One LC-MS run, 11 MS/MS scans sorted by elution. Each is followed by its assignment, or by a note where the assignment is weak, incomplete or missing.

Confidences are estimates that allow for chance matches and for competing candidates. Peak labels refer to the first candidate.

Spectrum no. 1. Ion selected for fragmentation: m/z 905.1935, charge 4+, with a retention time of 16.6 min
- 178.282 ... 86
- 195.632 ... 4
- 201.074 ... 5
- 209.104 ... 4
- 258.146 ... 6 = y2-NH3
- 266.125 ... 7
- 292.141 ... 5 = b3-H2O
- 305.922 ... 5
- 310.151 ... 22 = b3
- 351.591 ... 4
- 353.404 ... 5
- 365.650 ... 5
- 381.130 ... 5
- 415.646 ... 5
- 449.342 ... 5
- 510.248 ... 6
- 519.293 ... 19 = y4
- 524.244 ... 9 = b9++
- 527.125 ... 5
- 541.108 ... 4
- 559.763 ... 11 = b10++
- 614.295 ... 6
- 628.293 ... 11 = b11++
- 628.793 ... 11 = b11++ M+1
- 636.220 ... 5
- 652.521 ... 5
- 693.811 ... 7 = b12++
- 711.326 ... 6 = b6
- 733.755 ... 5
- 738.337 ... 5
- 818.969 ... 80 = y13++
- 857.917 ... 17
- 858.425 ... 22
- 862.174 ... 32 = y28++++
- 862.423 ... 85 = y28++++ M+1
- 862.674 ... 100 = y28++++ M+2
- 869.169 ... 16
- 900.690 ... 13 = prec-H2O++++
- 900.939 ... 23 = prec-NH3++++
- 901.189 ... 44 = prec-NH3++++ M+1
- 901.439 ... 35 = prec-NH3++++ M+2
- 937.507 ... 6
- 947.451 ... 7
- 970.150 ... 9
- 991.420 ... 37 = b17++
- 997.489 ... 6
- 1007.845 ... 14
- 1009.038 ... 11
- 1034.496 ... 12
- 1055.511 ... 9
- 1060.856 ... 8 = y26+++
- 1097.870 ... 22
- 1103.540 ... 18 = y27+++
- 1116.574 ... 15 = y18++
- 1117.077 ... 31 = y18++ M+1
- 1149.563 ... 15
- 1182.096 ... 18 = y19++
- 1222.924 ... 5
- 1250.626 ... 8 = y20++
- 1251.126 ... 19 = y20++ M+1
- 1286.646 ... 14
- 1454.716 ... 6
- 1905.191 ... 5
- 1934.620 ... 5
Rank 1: TAHQC[Carbamidomethyl]IQAHAHMSEYTDVRLIHKENQPFQK
P(correct): 90%
Competing matches: -
Chemical formula: C156H241N49O47S2

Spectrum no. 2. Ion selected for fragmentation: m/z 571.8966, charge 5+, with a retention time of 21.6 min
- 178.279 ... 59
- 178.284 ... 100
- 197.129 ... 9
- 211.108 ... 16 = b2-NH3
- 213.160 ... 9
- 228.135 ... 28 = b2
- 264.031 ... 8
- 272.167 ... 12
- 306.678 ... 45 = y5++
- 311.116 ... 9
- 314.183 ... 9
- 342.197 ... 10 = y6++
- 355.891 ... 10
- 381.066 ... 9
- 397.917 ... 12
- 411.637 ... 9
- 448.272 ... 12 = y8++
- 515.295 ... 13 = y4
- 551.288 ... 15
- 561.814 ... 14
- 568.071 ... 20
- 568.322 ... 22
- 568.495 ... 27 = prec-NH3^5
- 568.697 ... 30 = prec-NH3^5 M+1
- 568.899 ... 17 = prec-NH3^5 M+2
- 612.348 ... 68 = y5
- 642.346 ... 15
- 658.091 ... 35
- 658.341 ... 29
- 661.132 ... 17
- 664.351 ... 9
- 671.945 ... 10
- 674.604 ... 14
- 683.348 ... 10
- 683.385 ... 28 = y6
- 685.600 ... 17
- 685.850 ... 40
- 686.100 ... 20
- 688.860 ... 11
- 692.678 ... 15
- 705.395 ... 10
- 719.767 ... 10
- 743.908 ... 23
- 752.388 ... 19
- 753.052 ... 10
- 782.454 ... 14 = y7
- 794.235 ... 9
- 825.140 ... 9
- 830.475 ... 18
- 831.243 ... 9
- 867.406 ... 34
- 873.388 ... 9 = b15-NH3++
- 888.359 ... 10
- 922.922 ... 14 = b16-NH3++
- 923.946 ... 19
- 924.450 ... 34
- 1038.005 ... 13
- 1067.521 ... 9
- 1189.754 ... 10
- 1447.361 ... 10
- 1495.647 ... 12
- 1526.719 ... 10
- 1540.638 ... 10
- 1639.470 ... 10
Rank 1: VQSSSLSC[Carbamidomethyl]HC[Carbamidomethyl]LYKDPVVLVAPPDKR
P(correct): 90%
Competing matches: -
Chemical formula: C124H203N35O38S2

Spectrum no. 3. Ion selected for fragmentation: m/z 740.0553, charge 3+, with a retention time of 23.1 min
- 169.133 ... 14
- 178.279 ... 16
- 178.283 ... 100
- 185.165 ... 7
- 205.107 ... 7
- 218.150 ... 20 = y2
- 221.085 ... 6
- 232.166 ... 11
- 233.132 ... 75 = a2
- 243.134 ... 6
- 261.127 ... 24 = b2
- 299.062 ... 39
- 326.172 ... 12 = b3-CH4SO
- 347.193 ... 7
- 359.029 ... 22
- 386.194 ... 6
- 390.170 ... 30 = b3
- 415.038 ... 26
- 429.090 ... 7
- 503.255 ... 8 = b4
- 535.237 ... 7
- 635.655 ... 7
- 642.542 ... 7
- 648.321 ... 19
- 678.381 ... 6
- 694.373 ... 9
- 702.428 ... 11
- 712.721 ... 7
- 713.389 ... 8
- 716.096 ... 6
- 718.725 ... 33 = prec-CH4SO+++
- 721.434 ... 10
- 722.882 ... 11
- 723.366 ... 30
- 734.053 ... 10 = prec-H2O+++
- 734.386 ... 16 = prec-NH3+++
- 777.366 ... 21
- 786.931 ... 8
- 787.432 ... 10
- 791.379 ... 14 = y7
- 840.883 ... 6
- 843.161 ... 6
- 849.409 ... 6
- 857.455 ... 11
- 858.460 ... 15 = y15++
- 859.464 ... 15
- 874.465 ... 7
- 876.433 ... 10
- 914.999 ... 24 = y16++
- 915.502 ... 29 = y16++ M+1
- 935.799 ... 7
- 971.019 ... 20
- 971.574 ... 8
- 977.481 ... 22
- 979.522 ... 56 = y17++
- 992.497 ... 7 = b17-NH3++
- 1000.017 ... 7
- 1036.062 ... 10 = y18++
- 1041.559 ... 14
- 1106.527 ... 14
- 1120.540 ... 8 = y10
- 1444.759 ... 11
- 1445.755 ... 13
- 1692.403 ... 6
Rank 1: M[Oxidation]IEIEKPKIETVELSEDAK
P(correct): 90%
Competing matches: -
Chemical formula: C96H164N22O35S

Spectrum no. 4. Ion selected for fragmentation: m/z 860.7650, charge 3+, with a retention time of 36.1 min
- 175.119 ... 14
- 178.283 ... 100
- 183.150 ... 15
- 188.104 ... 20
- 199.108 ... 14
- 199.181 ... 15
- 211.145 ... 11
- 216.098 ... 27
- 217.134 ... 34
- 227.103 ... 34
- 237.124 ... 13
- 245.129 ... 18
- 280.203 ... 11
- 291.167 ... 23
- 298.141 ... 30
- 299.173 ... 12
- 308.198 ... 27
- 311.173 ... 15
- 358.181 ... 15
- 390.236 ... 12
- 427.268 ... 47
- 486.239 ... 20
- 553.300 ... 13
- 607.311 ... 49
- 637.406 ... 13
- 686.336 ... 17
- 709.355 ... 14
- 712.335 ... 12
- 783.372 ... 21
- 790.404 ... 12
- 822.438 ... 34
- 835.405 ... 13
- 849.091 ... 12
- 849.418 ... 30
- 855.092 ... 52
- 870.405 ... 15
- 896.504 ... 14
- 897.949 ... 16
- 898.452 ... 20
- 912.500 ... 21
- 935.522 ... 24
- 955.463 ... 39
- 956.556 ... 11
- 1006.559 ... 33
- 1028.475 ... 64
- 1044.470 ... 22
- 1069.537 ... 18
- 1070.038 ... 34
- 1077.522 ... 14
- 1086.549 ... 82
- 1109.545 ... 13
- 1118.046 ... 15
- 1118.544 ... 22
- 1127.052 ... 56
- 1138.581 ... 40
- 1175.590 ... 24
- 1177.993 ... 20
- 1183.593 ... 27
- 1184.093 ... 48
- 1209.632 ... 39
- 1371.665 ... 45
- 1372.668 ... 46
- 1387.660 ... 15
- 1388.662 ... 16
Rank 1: unknown

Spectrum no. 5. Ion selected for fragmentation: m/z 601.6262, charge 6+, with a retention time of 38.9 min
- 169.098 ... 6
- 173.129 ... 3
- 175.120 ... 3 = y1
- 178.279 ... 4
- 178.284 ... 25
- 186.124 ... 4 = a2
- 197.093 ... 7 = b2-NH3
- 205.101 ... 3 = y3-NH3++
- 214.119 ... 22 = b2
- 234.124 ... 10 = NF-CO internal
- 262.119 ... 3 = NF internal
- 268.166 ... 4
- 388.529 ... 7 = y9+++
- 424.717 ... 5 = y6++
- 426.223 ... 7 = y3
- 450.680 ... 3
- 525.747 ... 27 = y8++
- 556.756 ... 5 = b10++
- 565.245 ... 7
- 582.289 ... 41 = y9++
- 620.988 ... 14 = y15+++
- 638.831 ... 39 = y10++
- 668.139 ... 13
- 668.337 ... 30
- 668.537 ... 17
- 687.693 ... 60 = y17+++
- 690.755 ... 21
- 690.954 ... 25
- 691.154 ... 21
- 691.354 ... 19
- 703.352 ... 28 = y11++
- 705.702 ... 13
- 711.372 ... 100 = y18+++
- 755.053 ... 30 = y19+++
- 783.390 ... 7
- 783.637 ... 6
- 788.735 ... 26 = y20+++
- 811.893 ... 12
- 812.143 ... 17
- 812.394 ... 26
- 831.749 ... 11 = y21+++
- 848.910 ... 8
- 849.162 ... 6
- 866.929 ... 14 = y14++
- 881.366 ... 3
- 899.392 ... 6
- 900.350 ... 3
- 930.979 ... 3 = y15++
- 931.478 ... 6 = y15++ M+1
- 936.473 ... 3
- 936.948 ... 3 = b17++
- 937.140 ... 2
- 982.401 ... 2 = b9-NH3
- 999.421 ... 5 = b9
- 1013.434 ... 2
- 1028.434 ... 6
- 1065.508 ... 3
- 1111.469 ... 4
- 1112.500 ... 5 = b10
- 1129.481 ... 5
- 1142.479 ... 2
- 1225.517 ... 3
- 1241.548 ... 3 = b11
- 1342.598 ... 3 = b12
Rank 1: VNFDDAHEAIETMASIKQQAELLSDREHNHR
P(correct): 99%
Competing matches: -
Chemical formula: C151H238N48O53S

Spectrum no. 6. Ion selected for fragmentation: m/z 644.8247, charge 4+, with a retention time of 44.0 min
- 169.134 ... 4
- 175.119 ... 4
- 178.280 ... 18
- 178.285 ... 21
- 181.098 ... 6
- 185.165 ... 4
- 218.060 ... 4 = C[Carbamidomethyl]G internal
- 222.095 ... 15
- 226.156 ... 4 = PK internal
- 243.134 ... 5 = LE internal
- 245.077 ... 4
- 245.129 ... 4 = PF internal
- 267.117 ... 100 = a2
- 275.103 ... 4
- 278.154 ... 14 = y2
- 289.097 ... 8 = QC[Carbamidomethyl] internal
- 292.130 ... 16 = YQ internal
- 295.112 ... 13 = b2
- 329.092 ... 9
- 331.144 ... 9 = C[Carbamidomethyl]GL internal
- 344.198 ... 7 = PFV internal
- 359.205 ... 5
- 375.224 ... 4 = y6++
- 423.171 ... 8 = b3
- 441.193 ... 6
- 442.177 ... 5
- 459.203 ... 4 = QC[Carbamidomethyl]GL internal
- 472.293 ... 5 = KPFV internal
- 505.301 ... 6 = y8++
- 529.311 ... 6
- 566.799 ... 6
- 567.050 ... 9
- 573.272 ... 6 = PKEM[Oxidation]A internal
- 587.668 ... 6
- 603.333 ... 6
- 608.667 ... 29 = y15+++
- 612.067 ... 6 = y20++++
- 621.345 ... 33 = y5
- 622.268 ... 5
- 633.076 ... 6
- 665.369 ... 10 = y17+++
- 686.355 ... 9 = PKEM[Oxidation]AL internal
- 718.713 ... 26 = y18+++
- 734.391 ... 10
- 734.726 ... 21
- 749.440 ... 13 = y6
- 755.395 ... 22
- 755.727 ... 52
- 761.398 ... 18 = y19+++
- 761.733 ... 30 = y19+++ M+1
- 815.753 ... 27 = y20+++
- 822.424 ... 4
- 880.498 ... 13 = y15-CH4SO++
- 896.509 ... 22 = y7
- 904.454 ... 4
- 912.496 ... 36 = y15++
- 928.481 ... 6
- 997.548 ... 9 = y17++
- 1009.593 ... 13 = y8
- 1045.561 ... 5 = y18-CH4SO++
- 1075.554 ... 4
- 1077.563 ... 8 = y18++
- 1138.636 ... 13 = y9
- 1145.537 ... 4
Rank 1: MYQC[Carbamidomethyl]GLPKEM[Oxidation]ALELFKPFVMK
P(correct): 99%
Competing matches: -
Chemical formula: C118H186N26O30S4

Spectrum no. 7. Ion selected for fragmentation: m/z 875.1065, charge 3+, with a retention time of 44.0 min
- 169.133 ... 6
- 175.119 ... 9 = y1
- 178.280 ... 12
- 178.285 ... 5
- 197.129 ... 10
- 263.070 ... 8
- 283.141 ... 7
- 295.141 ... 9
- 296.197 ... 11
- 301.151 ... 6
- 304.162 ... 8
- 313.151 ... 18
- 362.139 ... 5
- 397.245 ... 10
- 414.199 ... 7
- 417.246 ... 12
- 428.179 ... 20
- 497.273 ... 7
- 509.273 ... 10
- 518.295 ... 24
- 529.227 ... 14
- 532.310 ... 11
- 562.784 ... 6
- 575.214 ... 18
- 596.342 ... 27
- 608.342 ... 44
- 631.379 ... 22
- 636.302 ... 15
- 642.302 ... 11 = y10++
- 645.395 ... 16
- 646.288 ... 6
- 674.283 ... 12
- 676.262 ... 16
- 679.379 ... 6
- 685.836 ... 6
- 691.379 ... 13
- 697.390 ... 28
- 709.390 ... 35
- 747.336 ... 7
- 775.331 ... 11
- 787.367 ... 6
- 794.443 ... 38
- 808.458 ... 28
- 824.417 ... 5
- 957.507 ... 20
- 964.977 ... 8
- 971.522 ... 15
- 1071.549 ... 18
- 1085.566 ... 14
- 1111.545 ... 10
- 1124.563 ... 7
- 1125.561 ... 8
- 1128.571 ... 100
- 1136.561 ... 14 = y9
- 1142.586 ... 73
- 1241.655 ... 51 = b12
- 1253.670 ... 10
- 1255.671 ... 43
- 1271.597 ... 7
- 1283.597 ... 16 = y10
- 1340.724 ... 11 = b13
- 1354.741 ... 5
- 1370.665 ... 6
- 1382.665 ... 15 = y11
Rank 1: IETAKNGGNVKEVM[Oxidation]DQALEEYIR
P(correct): 60%
Competing matches: -

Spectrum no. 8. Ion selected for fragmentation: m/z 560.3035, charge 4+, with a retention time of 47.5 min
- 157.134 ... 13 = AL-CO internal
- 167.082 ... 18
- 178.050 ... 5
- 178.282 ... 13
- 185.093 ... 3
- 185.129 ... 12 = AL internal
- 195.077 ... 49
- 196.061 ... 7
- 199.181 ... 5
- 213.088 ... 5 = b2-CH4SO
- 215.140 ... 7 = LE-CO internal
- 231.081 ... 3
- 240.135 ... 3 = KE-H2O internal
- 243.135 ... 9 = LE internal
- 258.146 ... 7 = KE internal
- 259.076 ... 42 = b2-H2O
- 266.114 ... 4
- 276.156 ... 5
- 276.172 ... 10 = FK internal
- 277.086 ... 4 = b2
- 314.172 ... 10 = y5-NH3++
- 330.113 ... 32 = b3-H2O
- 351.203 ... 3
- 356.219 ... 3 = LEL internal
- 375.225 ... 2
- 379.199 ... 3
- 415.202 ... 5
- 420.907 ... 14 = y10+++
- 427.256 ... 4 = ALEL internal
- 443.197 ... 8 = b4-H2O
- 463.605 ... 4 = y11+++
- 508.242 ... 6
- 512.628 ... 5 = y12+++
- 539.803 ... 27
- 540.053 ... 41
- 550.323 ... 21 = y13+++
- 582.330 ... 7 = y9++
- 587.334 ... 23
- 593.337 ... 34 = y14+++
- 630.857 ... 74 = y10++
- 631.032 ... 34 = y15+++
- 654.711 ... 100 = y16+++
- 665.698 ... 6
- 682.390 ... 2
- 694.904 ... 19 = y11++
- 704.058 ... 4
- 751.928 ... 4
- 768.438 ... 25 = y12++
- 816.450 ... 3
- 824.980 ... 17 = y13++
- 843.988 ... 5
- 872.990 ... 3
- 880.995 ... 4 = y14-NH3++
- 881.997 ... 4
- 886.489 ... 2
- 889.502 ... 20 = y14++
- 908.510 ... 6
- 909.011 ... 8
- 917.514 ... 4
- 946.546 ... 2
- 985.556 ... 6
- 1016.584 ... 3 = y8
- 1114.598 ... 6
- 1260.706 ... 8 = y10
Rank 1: EM[Oxidation]ALELFKPFIMKELVQR
P(correct): 99%
Competing matches: -
Chemical formula: C103H168N24O27S2

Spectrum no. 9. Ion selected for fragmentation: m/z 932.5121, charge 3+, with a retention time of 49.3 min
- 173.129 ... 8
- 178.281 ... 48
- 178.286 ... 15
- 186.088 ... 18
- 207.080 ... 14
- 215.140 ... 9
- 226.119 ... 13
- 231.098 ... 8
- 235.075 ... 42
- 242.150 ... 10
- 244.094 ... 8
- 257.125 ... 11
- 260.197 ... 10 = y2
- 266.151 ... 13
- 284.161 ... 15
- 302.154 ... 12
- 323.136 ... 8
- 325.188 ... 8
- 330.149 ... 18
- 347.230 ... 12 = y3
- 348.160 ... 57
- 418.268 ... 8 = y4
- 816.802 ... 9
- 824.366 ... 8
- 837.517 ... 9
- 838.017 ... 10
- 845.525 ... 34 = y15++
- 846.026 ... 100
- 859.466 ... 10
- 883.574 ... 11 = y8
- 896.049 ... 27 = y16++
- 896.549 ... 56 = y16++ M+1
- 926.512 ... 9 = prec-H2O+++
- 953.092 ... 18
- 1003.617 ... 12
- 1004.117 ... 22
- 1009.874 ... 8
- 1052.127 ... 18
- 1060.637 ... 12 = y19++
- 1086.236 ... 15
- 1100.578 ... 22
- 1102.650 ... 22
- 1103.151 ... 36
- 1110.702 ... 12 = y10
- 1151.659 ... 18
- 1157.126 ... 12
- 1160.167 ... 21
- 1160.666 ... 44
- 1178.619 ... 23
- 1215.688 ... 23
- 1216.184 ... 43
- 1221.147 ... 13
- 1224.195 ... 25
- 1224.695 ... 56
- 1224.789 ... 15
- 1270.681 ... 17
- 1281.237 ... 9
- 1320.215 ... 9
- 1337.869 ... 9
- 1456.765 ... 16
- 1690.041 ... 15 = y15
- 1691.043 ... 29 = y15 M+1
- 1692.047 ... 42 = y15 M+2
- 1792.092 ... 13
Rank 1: MSIQDTESITPQQLINIRPVIASIK
P(correct): 90%
Competing matches: -
Chemical formula: C122H211N33O39S

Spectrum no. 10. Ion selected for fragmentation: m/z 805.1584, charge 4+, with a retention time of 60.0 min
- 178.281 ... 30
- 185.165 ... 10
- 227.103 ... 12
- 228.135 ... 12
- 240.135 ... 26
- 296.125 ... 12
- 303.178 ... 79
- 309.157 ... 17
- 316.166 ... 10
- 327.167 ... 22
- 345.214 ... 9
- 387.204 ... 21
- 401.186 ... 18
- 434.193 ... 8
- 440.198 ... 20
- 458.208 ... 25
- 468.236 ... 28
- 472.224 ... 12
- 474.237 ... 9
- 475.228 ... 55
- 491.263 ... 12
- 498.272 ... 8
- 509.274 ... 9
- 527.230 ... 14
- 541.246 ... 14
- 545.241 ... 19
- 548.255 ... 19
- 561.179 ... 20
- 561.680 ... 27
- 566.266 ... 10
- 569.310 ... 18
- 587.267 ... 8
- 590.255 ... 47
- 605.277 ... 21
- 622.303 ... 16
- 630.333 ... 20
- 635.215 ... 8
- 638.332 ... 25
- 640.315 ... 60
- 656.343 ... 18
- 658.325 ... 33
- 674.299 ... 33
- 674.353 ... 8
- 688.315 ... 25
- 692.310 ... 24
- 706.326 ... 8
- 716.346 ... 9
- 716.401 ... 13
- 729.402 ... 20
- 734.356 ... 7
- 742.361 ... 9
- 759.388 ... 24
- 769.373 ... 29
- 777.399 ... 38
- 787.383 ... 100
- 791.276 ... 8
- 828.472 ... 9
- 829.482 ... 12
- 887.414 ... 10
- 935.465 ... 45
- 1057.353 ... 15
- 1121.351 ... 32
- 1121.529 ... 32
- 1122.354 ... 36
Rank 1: no confident match

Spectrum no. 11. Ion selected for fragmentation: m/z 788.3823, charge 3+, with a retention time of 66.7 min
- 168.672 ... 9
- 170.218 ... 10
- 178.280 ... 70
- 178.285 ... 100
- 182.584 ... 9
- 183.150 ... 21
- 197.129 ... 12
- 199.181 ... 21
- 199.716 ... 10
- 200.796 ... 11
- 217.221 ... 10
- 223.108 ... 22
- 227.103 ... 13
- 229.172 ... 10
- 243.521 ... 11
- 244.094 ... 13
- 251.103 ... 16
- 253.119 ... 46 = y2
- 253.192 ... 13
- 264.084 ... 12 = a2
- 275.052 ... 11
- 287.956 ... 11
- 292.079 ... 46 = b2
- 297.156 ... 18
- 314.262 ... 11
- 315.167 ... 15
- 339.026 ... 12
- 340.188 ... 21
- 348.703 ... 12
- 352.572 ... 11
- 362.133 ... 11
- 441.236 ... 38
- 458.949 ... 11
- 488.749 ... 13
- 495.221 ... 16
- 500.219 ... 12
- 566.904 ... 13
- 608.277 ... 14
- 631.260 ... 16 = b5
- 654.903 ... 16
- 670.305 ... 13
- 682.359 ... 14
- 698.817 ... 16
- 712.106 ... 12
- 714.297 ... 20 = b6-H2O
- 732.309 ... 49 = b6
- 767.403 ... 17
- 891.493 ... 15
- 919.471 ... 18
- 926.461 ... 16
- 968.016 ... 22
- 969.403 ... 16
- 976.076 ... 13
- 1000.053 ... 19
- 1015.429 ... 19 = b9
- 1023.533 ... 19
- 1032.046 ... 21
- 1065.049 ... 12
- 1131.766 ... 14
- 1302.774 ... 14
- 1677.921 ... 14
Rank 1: MC[Carbamidomethyl]PIETPEGPNIGLINSLSSYA
P(correct): 45%
Competing matches: MC[Carbamidomethyl]PLETPEGPNIGLINSLSSYA - 15%

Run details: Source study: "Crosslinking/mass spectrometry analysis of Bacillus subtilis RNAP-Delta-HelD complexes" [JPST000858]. Sulfo-SDA photo-crosslinking, SDS-PAGE band excision, in-gel digestion, StageTip desalting; 10% injected directly, 90% SEC-fractionated (Superdex Peptide); C18 nanoLC, Orbitrap Fusion Lumos DDA, HCD, charge 3-7+. Sample conditions: organism: Bacillus subtilis; material: purified RNA polymerase complex; genotype: RNAP from helD and rpoE (delta) deletion strain; treatment: delta and HelD added; extract: SEC-enriched crosslinked peptides; fraction: SEC fraction 6. The proteins were cleaved with trypsin. Mass spectrometer used: Orbitrap Fusion Lumos.